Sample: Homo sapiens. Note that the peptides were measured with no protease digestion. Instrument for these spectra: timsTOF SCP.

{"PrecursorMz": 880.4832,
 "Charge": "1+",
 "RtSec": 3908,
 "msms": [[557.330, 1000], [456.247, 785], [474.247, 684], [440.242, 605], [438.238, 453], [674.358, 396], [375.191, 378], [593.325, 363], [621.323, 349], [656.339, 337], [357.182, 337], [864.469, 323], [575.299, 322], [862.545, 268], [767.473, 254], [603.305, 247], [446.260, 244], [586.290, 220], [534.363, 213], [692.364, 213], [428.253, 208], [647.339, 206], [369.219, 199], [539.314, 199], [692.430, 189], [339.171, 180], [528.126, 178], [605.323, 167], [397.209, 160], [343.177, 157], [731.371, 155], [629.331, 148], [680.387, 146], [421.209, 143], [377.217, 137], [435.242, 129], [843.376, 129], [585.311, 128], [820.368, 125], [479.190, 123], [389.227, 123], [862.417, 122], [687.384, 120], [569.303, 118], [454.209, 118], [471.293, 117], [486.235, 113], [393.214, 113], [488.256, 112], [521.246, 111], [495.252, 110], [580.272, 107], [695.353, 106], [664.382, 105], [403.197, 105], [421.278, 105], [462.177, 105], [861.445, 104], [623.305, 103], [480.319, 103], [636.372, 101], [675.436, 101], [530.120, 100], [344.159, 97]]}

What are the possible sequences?
SLSSVFAGL (99%)

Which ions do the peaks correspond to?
{"593.33": "y(6)", "680.39": "y(7)", "375.19": "b(4)", "474.25": "b(5)", "621.32": "b(6)", "692.36": "b(7)", "575.30": "y(6)-H2O", "357.18": "b(4)-H2O", "456.25": "b(5)-H2O", "603.31": "b(6)-H2O", "674.36": "b(7)-H2O", "731.37": "b(8)-H2O", "446.26": "a(5)", "421.21": "int(SSVF)"}

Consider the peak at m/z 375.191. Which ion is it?
The annotation at m/z 375.191 is b(4), which stands for the first 4 residues (SLSS), charge 1+.

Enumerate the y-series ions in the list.
y6 and y7.